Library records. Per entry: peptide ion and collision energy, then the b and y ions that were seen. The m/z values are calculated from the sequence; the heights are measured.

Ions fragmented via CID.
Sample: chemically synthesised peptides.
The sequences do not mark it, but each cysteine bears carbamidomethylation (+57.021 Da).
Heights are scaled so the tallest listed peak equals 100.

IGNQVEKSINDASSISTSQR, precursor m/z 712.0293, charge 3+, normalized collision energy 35
[303.178, 3.0](y2) [390.210, 14.0](y3)
[413.214, 4.0](b4) [428.730, 1.0](b8++)
[433.222, 2.0](y8++) [468.741, 2.0](y9++)
[485.272, 3.0](b9++) [491.257, 28.0](y4)
[512.283, 8.0](b5) [526.254, 1.0](y10++)
[542.293, 11.0](b10++) [578.289, 100.0](y5)
[583.276, 4.0](y11++) [599.807, 9.0](b11++)
[635.325, 21.0](b12++) [639.818, 3.0](y12++)
[641.325, 9.0](b6) [678.841, 17.0](b13++)
[683.334, 4.0](y13++) [691.373, 35.0](y6)
[722.357, 8.0](b14++) [747.381, 5.0](y14++)
[769.420, 28.0](b7) [778.405, 46.0](y7)
[811.903, 14.0](y15++) [822.415, 20.0](b16++)
[856.452, 3.0](b8) [861.437, 5.0](y16++)
[865.437, 40.0](y8) [872.939, 9.0](b17++)
[916.455, 4.0](b18++) [925.466, 2.0](y17++)
[936.474, 8.0](y9) [969.536, 9.0](b9)
[980.485, 6.0](b19++) [982.488, 2.0](y18++)
[1010.998, 2.0](y19++) [1051.501, 7.0](y10)
[1083.579, 2.0](b10) [1165.544, 7.0](y11)
[1269.643, 2.0](b12)

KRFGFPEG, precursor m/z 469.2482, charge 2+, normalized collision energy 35
[205.082, 2.0](y2) [245.150, 3.0](b4++)
[285.203, 5.0](b2) [302.135, 46.0](y3)
[367.211, 19.0](b6++) [405.201, 2.0](y7++)
[432.272, 100.0](b3) [449.203, 5.0](y4)
[489.293, 3.0](b4) [636.362, 54.0](b5)
[653.293, 3.0](y6) [733.414, 2.0](b6)
[809.394, 5.0](y7)

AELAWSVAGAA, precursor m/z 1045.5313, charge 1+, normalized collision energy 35
[385.208, 1.5](b4) [475.251, 6.1](y6)
[571.287, 7.6](b5) [658.320, 6.1](b6)
[661.330, 9.1](y7) [732.367, 3.0](y8)
[757.388, 18.2](b7) [828.425, 21.2](b8)
[845.452, 9.1](y9) [885.446, 21.2](b9)
[956.484, 100.0](b10) [974.494, 1.5](y10)

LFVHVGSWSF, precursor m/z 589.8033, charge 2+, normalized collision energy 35
[166.086, 3.0](y1) [253.118, 50.0](y2)
[261.160, 26.0](b2) [327.192, 2.0](b6++)
[360.228, 6.0](b3) [439.198, 16.0](y3)
[459.727, 4.0](y8++) [463.748, 7.0](b8++)
[497.287, 23.0](b4) [507.264, 41.0](b9++)
[526.230, 14.0](y4) [533.261, 12.0](y9++)
[583.251, 1.0](y5) [596.355, 17.0](b5)
[653.377, 21.0](b6) [682.320, 23.0](y6)
[740.409, 31.0](b7) [819.378, 28.0](y7)
[918.447, 80.0](y8) [926.488, 100.0](b8)
[1013.520, 89.0](b9) [1065.515, 7.0](y9)

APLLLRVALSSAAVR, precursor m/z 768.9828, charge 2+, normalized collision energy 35
[274.187, 3.0](y2) [282.181, 10.0](b3)
[345.224, 3.0](y3) [352.208, 1.0](y7++)
[382.263, 4.0](b7++) [395.265, 13.0](b4)
[416.262, 9.0](y4) [417.782, 3.0](b8++)
[437.261, 5.0](y9++) [474.324, 7.0](b9++)
[503.294, 12.0](y5) [508.349, 14.0](b5)
[515.312, 3.0](y10++) [517.840, 3.0](b10++)
[561.356, 4.0](b11++) [571.854, 9.0](y11++)
[590.326, 35.0](y6) [596.874, 5.0](b12++)
[628.396, 15.0](y12++) [632.393, 8.0](b13++)
[664.450, 33.0](b6) [681.927, 4.0](b14++)
[684.938, 13.0](y13++) [703.410, 38.0](y7)
[733.464, 15.0](y14++) [763.519, 1.0](b7)
[774.447, 41.0](y8) [834.556, 24.0](b8)
[873.515, 100.0](y9) [947.640, 30.0](b9)
[1029.616, 6.0](y10) [1034.672, 10.0](b10)
[1121.704, 12.0](b11) [1142.700, 2.0](y11)
[1192.741, 22.0](b12) [1255.784, 1.0](y12)
[1263.778, 45.0](b13) [1362.847, 65.0](b14)